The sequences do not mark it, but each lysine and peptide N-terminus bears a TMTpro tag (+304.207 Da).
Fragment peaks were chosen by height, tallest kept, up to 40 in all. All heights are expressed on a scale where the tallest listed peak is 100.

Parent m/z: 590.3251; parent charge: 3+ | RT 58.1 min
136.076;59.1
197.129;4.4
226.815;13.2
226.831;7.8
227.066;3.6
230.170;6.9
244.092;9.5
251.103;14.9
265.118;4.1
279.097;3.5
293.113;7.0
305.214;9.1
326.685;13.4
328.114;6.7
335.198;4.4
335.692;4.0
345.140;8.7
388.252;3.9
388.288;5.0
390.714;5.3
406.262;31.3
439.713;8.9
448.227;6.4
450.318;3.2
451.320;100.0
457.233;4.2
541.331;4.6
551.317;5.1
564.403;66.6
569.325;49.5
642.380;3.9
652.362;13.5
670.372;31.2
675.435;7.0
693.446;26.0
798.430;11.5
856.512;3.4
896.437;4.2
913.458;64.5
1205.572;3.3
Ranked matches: {"TYTQDYELK": 0.99}
Mods: only the fixed ones; Elemental formula: C68[13C]14H127N13[15N]4O25; Calculated mass: 1767.9540 Da; Intensity explained: 84%; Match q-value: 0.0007; Source protein: Uncharacterized protein (Bd3518, Q6MHM3); Protein positions: 93-101; Observed mass: 1767.953 Da; Order not shown by the fragments: none
Explained peaks:
136.076;59.1 imm Y
197.129;4.4 unassigned
226.815;13.2 unassigned
226.831;7.8 unassigned
227.066;3.6 unassigned
230.170;6.9 unassigned
244.092;9.5 int QD
251.103;14.9 int DY-CO
265.118;4.1 int YT
279.097;3.5 int DY
293.113;7.0 int YE
305.214;9.1 intact tag
326.685;13.4 unassigned
328.114;6.7 unassigned
335.198;4.4 unassigned
335.692;4.0 unassigned
345.140;8.7 int TQD
388.252;3.9 unassigned
388.288;5.0 unassigned
390.714;5.3 unassigned
406.262;31.3 b1
439.713;8.9 unassigned
448.227;6.4 unassigned
450.318;3.2 unassigned
451.320;100.0 y1
457.233;4.2 unassigned
541.331;4.6 a2
551.317;5.1 b2-H2O
564.403;66.6 y2
569.325;49.5 b2
642.380;3.9 a3
652.362;13.5 b3-H2O
670.372;31.2 b3
675.435;7.0 y3-H2O
693.446;26.0 y3
798.430;11.5 b4
856.512;3.4 y4
896.437;4.2 b5-NH3
913.458;64.5 b5
1205.572;3.3 b7

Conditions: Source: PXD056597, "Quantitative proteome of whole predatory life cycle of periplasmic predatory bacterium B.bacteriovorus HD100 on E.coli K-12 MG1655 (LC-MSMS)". The sample derives from Bdellovibrio bacteriovorus HD100. Sample conditions: strain: HD100 and K-12 MG1655; material: cell pellet; genotype: wild type; medium: Ca/HEPES buffer. The protein sample was treated with trypsin for digestion. These spectra were measured on Orbitrap Fusion Lumos.